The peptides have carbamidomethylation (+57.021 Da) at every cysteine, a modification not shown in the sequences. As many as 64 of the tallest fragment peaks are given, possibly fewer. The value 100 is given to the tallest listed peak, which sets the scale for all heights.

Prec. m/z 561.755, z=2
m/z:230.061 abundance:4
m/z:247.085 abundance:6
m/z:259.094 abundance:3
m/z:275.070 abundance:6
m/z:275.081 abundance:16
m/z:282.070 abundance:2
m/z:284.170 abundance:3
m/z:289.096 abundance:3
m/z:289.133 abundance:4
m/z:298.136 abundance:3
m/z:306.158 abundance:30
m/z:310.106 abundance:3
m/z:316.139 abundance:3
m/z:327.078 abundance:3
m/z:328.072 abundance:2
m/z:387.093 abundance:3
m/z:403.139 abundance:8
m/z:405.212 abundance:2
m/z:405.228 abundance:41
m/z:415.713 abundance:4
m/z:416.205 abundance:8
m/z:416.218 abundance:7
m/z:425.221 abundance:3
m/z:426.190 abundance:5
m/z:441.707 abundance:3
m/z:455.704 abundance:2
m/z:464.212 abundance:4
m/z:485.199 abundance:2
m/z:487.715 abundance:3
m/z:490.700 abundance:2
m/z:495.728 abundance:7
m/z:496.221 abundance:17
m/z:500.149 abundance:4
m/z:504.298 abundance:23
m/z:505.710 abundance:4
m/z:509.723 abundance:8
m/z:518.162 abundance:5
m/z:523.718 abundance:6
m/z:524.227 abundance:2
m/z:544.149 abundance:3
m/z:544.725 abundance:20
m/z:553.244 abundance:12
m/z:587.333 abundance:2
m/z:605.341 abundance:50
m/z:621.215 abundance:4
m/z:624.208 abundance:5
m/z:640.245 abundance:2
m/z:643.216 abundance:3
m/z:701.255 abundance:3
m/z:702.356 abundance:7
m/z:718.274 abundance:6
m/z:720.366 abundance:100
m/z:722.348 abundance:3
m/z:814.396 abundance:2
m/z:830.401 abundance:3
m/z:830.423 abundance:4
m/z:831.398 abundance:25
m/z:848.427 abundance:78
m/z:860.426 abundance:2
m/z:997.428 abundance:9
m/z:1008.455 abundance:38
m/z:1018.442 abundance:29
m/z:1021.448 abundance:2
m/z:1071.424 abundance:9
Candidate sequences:
#1 NCQDTVVMR [99%]
Theoretical neutral mass: 1121.4958 Da
Bonds covered: 7 of 8
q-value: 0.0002
Taxon: Akkermansia muciniphila
Observed mass: 1121.495 Da
Cleavage: one end was not made by the enzyme
Order not fixed by the main ion series: M8-R9
Marked peaks:
306.158	y2
405.228	y3
504.298	y4
605.341	y5
720.366	y6
848.427	y7
1008.455	y8
275.081	b2
403.139	b3
518.162	b4
718.274	b6
289.133	y2-17
587.333	y5-18
702.356	y6-18
830.423	y7-18
831.398	y7-17
415.713	y7-18^2+
416.205	y7-17^2+
495.728	y8-18^2+
496.221	y8-17^2+
500.149	b4-18
701.255	b6-17
247.085	a2
553.244	precursor-17^2+
289.096	CQ internal

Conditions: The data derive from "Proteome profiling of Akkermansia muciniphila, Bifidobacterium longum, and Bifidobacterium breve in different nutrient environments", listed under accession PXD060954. Source species: Akkermansia muciniphila ATCC BAA-835. The sample: strain: ATCC BAA-835; treatment: monoculture; medium: BHI base medium; material: cell pellet; time: 24 h. The peptides come from proteins digested with trypsin. Acquired on timsTOF Pro.